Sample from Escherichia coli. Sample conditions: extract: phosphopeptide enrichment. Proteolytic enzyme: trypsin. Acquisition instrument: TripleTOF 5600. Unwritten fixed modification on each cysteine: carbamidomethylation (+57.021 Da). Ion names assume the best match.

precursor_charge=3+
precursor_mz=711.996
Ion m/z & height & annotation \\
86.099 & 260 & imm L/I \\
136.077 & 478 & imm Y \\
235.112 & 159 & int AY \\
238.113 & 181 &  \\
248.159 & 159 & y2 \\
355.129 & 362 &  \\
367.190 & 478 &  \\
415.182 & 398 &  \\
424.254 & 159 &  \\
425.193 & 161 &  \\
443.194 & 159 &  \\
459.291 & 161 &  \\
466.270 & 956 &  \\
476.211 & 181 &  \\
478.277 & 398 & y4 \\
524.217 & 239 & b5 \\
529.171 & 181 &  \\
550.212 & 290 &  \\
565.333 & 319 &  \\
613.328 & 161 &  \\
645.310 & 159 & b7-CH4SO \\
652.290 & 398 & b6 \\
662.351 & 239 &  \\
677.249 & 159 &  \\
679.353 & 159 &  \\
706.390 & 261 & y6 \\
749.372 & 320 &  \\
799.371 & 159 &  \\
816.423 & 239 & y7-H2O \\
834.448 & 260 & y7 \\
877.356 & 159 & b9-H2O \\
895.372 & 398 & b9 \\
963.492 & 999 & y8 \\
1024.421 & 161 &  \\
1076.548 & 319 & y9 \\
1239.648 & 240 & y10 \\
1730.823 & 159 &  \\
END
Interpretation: AM[Oxidation]AYAQGADYLEQDLVMTK (probable)
Molecular formula: C92H144N22O32S2; Calculated monoisotopic mass: 2132.9758 Da; Matched intensity: 48%; Backbone bonds with an ion: 9 of 18; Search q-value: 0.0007; Organism: Escherichia coli; Residues whose order the peaks leave open: A1-A5, G7-D9, D14-L15, V16-M17, T18-K19